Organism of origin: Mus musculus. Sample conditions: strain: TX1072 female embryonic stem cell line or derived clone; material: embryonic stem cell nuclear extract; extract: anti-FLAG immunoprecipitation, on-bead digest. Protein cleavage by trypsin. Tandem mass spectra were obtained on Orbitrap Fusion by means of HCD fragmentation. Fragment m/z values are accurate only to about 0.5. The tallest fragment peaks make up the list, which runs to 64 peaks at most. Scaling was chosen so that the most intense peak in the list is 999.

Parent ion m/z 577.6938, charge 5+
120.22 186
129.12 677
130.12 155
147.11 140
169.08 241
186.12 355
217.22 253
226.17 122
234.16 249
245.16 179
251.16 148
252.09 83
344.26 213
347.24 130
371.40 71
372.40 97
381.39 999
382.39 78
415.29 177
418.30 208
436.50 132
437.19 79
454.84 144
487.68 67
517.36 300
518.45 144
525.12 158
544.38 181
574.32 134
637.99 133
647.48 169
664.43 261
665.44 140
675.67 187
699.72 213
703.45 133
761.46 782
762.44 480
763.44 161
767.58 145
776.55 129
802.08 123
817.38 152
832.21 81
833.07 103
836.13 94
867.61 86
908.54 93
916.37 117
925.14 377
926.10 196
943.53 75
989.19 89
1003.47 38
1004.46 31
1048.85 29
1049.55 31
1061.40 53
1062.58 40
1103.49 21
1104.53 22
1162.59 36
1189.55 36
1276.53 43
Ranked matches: {"GQLHHNTGEETRLEMDKFPFVALSK": "confident"}
Formula: C127H198N36O39S
Calculated mass: 2883.4338 Da
Precursor mass error: -0.4 ppm
Explained intensity: 66%
Bonds covered: 17 of 24
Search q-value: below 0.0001
Neutral mass: 2883.433 Da
Order not shown by the fragments: L3-N6, G8-E9, T11-E14
Interpreted peaks: 381.39: y7^2+ | 761.46: y7 | 129.12: y1-H2O | 762.44: y7 13C | 925.14: b16^2+ | 186.12: b2 | 517.36: y5 | 664.43: y6 | 217.22: y2-NH3 | 234.16: y2 | 169.08: b2-NH3 | 344.26: b6^2+ | 699.72: y18^3+ | 418.30: y4 | 120.22: imm F | 647.48: y6-NH3 | 147.11: y1 | 665.44: y6 13C | 574.32: precursor-H2O^5+ | 637.99: y16^3+ | 347.24: y3 | 802.08: b14^2+ | 908.54: y8 | 989.19: b17^2+ | 867.61: b15^2+ | 832.21: y14-H2O^2+ | 943.53: y24^3+ | 487.68: b9^2+ | 1103.49: b10